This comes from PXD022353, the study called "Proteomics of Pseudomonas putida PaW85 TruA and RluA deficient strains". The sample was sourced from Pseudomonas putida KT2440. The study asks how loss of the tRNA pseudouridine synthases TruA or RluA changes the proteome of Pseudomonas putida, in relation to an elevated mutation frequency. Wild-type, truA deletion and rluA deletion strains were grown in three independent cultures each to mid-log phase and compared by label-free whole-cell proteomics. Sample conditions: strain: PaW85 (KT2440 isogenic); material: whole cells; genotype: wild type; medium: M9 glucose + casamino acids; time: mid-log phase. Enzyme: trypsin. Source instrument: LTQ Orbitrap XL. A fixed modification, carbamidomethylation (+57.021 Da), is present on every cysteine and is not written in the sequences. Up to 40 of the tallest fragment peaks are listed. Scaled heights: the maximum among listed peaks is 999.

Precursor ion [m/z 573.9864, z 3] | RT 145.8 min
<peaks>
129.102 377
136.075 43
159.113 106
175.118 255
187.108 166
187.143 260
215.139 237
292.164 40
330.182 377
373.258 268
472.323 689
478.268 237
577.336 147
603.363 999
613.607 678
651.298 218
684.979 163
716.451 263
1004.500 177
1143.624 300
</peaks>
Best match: VSYKVPSDQLMVVVR
Probability correct: 99%
Modified residues: none
Matched intensity: 61%
Bonds covered: 8 of 14
Protein: ATPase AAA-type core domain-containing protein (PP_0640, Q88Q58)
Residues: 124-138
Organism: Pseudomonas putida
Neutral mass: 1718.937 Da
Order not fixed by the main ion series: V1-S2, Y3-K4, P6-Q9
Annotation:
  136.075 Y immonium
  159.113 a2
  175.118 y1
  187.108 b2
  292.164 internal YK
  373.258 y3
  472.323 y4
  478.268 b4
  577.336 b5
  603.363 y5
  716.451 y6
  1004.500 b9
  1143.624 y10